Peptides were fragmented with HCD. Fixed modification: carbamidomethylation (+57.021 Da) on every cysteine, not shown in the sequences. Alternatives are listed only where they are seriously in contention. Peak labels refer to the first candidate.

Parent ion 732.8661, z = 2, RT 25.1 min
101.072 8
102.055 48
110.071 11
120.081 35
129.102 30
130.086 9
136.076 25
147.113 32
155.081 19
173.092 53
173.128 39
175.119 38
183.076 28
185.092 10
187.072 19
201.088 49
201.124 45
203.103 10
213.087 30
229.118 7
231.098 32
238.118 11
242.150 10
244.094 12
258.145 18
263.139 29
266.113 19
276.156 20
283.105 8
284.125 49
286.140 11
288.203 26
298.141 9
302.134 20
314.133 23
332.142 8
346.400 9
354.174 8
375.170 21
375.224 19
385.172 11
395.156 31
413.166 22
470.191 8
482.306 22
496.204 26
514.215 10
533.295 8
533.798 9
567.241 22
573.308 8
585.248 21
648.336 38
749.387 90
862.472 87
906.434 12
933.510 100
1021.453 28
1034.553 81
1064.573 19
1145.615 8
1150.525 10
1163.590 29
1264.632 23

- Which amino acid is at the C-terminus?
  K = lysine.

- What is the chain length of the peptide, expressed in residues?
  13 residues in total.

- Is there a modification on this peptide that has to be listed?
  None to report.

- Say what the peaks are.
  y1 (147.11) | y2 (276.16) | y3 (375.22) | y5 (648.34) | y6 (749.39) | y7 (862.47) | y8 (933.51) | y9 (1034.55) | y10 (1163.59) | y11 (1264.63) | b2 (201.09) | b3 (302.13) | y1-H2O (129.10) | y1-NH3 (130.09) | y2-H2O (258.15) | b2-H2O (183.08) | b3-H2O (284.13) | b4-H2O (413.17) | b5-H2O (514.22) | b6-H2O (585.25) | a1 (102.06) | a2 (173.09) | VE-CO internal (201.12) | TE-CO internal (203.10) | TE-H2O internal (213.09) | VE internal (229.12) | TE internal (231.10) | LTC internal (375.17)

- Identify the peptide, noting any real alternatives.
  EATETALTCLVEK
Reliability: high, 99%